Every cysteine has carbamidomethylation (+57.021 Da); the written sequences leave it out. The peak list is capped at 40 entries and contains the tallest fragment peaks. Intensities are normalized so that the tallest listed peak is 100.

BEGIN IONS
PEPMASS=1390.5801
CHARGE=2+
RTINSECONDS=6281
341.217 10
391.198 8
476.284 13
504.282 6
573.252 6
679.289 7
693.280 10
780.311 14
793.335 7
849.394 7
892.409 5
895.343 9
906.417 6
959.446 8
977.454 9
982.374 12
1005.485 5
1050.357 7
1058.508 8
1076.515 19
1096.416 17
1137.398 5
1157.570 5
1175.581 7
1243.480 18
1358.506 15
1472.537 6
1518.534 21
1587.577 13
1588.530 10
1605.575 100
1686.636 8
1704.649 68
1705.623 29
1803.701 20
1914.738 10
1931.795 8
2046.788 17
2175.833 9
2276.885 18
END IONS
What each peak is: y6+ at 693.280, y7+ +S at 780.311, y8+ +D at 895.343, y9+ +S at 982.374, y10+ +N at 1096.416, y11+ +F at 1243.480, y12+ +D at 1358.506, y13+ +C at 1518.534, y14+ +S at 1605.575, y15+ +V at 1704.649, y16+ +V at 1803.701, y18+ +DQ at 2046.788, y19+ +E at 2175.833, y20+ +T at 2276.885, b4+ at 341.217, b5+ +Y at 504.282, b8+ +TED at 849.394, b9+ +Q at 977.454, b10+ +V at 1076.515, b11+ +V at 1175.581, y14-H2O+ at 1587.577, y14-NH3+ at 1588.530, y15-H2O+ at 1686.636, y17-NH3+ at 1914.738, b9-H2O+ at 959.446, b10-H2O+ at 1058.508, b11-H2O+ at 1157.570, a5+ at 476.284
Best match: GILGYTEDQVVSCDFNSDSHSSTFD
Certainty: 0.99
Modifications: only the fixed ones
Chemical formula: C117H170N30O47S
Explained intensity: 83%
Cleavages seen: 16 of 24
Neutral mass: 2779.146 Da

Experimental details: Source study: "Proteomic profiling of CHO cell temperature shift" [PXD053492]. Species: Cricetulus griseus. Recorded for this sample: strain: CHO-K1 (monoclonal antibody producing); material: cells; medium: SFM-II; treatment: 37 °C (no shift). Protease for the digest: trypsin. Instrument = Orbitrap Eclipse; fragmentation = HCD.